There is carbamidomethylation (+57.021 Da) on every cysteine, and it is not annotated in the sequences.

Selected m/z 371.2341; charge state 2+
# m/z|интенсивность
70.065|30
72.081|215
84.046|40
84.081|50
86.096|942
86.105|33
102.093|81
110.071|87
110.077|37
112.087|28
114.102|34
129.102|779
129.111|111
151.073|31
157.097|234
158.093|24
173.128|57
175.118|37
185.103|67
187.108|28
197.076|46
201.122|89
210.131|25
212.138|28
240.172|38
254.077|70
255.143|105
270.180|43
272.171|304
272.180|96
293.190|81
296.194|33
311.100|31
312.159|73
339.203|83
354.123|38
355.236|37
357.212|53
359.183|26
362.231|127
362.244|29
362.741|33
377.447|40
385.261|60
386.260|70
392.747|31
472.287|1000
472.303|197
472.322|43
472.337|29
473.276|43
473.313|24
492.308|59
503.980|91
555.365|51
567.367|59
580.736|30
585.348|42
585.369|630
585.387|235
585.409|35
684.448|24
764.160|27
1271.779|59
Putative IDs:
#1 GVISIPR (confidence 0.99)
Precursor mass error: -1.1 ppm; Explained intensity: 66%; Backbone bonds with an ion: 5 of 6
Labelled peaks:
imm. P: 70.065
imm. V: 72.081
imm. L/I: 86.096
imm. R-NH3: 112.087
a2: 129.102
b2: 157.097
y1-NH3: 158.093
IS-CO internal: 173.128
y1: 175.118
IS internal: 201.122
y2-NH3: 255.143
b3: 270.180
y2: 272.171
y5++: 293.190
b4-H2O: 339.203
b4: 357.212
precursor-H2O++: 362.231
y4: 472.287
y5: 585.369

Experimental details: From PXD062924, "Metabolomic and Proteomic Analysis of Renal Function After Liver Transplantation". The sample originates from Homo sapiens. The sample: run type: pooled QC; method: iterative MS/MS, 8 µl injection, HSA/immunoglobulin depleted. Cleavage enzyme: trypsin. Fragmentation was done with CID.